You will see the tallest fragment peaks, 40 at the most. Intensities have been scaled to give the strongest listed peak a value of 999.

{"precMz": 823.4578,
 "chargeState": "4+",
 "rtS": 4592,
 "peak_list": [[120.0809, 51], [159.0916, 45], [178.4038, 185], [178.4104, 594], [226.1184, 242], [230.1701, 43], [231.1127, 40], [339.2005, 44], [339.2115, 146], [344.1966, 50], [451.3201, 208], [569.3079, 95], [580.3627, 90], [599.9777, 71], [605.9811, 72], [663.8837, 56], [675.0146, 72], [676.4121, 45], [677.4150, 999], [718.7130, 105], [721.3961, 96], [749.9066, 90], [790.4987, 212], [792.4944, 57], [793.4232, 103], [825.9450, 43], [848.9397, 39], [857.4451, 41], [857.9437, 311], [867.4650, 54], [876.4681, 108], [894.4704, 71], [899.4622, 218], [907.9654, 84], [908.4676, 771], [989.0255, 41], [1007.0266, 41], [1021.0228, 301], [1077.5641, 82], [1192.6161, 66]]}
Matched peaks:
- 451.3201: y1 +K[+304.2071]
- 580.3627: y2 +E
- 677.4150: y3 +P
- 339.2115: y3^2+
- 790.4987: y4 +L
- 663.8837: b6^2+
- 721.3961: b7^2+ +D
- 749.9066: b8^2+ +G
- 793.4232: b9^2+ +S
- 857.9437: b10^2+ +E
- 908.4676: b11^2+ +T
- 1021.0228: b13^2+ +PQ
- 1077.5641: b14^2+ +L
- 848.9397: b10-18^2+
- 899.4622: b11-18^2+
- 1192.6161: b16-18^2+
- 226.1184: int PQ
- 339.2005: int PQL
- 120.0809: immonium F
Putative peptide: [+304.2071]-K[+304.2071]IEEAM[+15.9949]DGSETPQLFTVLPEK[+304.2071] (confidence 99%)
Formula: C128[13C]21H243N27[15N]6O46S; Calculated mass: 3289.7937 Da; Intensity explained: 68%; Protein match: Splicing factor 3B subunit 2 (SF3B2, Q13435); Precursor neutral mass: 3289.802 Da; Order taken from the database: K1-M6, P12-Q13, F15-V17

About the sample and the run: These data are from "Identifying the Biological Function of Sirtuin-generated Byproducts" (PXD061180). The biological material was derived from Homo sapiens. Sample conditions: strain: HCT116; material: cell lysate; extract: soluble fraction after 48-58 °C heat gradient; multiplexed treatments: water control, O-acetyl-ADP-ribose, ADP-ribose, nicotinamide, NAD, AMP (1 mM each). Protease: trypsin. MS instrument: Orbitrap Fusion Lumos | fragmentation: HCD.